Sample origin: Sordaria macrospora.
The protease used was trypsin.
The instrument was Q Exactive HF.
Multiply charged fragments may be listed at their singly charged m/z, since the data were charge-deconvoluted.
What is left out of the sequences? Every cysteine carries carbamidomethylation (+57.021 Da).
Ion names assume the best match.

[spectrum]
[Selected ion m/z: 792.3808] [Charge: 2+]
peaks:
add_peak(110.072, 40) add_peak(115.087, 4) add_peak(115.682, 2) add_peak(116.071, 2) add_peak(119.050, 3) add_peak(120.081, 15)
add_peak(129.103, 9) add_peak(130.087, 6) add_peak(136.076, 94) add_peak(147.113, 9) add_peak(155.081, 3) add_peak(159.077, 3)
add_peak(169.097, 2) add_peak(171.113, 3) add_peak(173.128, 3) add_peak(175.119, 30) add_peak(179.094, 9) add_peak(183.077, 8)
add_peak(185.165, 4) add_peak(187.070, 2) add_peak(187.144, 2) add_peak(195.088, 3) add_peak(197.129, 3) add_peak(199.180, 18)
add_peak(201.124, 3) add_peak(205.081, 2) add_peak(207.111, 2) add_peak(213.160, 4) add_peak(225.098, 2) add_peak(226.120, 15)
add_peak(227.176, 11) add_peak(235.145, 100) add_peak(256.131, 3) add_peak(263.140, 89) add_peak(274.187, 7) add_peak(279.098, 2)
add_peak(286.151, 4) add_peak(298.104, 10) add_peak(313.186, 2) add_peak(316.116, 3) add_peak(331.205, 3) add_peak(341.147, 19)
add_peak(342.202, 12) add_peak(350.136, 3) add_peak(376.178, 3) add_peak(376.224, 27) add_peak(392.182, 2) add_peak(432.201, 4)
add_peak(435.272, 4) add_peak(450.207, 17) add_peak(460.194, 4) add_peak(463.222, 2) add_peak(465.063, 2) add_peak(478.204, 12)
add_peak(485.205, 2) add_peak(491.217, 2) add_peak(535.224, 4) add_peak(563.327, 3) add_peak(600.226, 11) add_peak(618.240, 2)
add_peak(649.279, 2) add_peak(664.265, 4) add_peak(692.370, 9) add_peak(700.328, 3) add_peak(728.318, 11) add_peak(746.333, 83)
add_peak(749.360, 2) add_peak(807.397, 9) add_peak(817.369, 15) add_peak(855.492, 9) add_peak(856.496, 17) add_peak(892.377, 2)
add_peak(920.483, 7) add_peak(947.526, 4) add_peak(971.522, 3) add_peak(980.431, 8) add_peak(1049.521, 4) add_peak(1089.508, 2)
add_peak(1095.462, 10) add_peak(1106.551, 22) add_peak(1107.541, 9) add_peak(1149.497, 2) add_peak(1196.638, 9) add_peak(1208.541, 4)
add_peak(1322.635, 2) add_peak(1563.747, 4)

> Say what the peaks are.
175.119  y1
563.327  y4
692.370  y5
807.397  y6
920.483  y7
1049.521  y8
1106.551  y9
183.077  b2
341.147  b4
478.204  b5
535.224  b6
664.265  b7
892.377  b9
286.151  y2-NH3
1089.508  y9-NH3
460.194  b5-H2O
155.081  a2
226.120  a3
450.207  a5
110.072  H immonium
120.081  F immonium

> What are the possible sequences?
[-17.0265]-QAASHGEIDELFQR (90%)

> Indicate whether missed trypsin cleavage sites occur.
Count: 0.

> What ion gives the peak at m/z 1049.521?
Ion: y8. m/z: 1049.521. Corresponds to the last 8 residues (EIDELFQR), charge 1+.

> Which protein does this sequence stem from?
BRO domain-containing protein 1 (SMACR_01835, A0A8S9A5V3), residues 542 to 555.

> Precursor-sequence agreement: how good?
Compared with the calculated m/z (792.3761), the error amounts to +6.0 ppm.